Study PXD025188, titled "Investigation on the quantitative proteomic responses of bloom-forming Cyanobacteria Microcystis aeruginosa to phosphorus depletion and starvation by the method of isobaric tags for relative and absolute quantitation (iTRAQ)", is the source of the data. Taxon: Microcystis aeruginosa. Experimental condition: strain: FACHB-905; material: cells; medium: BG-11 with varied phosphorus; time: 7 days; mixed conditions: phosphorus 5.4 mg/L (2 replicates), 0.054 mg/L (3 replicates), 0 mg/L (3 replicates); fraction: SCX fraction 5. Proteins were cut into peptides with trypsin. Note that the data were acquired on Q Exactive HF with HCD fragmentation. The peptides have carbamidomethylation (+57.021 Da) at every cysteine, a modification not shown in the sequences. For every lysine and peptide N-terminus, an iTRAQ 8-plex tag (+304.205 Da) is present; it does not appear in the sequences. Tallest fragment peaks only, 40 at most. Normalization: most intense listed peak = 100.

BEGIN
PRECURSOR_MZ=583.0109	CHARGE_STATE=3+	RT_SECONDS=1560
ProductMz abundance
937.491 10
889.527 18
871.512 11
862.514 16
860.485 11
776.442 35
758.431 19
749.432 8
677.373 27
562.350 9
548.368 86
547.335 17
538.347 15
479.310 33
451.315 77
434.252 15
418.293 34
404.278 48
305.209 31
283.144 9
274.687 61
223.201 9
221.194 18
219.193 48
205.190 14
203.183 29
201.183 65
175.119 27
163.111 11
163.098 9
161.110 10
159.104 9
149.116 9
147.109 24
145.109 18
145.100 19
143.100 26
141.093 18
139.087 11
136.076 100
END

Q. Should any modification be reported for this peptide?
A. No.

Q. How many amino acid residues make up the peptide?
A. Residues: 10.

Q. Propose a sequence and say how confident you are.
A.
#1 VGSEVLFYPK [99%]

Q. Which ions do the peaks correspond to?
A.
y1: 451.315
y2: 548.368
y2²⁺: 274.687
b1: 404.278
b4: 677.373
b5: 776.442
b6: 889.527
b5-H2O: 758.431
b6-H2O: 871.512
imm Y: 136.076
whole tag: 305.209